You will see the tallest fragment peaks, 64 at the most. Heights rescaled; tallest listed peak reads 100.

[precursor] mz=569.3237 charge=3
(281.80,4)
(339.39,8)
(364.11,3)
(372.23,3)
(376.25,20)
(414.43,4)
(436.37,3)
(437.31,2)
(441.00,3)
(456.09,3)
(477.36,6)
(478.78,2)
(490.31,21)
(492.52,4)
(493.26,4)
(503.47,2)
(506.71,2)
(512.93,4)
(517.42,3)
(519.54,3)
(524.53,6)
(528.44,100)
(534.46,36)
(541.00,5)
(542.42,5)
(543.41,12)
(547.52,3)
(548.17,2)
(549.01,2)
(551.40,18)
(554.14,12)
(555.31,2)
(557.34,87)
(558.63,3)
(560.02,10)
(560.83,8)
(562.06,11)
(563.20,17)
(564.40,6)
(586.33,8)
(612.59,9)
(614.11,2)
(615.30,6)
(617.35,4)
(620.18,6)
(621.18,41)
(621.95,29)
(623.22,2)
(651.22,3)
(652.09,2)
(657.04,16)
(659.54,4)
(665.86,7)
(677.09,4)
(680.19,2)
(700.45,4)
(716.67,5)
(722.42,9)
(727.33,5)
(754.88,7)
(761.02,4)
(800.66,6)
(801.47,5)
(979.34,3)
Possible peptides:
1. (tmt)-FIDQFVYSTK(tmt) (prob. 98%)
Modifications: a TMT 6/10/11-plex tag on the N-terminus and a TMT 6/10/11-plex tag on K10; Molecular formula: C76[13C]8H126N14[15N]2O21; Matched intensity: 13%; Bonds covered: 4 of 9; Organism: Mus musculus; Residues the ladder does not order: F1-D3, Q4-V6, Y7-S8
Ions assigned: 376.25 -> y1; 477.36 -> y2; 490.31 -> b2 or b6²⁺; 551.40 -> y7²⁺; 657.04 -> b9-H2O²⁺ or y9-NH3²⁺; 727.33 -> y4

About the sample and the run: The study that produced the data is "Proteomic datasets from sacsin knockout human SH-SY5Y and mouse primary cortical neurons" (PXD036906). The sample is from Mus musculus. The peptides come from proteins digested with trypsin. Tandem mass spectra were obtained by CID. The fragment scans are low resolution (about ±0.5 m/z).